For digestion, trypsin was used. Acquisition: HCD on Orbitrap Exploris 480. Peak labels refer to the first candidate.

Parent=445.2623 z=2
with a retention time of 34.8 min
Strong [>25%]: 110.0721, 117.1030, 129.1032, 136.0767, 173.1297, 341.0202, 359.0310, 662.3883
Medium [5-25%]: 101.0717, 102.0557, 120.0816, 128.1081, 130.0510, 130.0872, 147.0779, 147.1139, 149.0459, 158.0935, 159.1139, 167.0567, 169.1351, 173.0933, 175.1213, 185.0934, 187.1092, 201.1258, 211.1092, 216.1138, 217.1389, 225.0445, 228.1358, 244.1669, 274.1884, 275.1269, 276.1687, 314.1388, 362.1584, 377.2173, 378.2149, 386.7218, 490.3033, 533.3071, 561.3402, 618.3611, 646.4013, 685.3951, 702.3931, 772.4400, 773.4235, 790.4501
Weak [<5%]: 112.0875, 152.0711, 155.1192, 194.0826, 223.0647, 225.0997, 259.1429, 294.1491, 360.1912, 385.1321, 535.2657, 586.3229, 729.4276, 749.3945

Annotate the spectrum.
175.1213 is y1 +R; 276.1687 is y2 +T; 377.2173 is y3 +T; 490.3033 is y4 +L; 561.3402 is y5 +A; 662.3883 is y6 +T; 790.4501 is y7 +Q; 228.1358 is b2 +VQ; 158.0935 is y1-NH3; 259.1429 is y2-NH3; 360.1912 is y3-NH3; 772.4400 is y7-H2O; 773.4235 is y7-NH3; 386.7218 is y7-H2O++; 211.1092 is b2-NH3; 101.0717 is immonium Q; 112.0875 is immonium R-NH3

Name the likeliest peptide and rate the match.
VQTALTTR (secure, 99%)

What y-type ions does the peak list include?
y1, y2, y3, y4, y5, y6 and y7.

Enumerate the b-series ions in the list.
b2.

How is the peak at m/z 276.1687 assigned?
Ion y2 is the peak at m/z 276.1687: the last 2 residues (TR), charge 1+.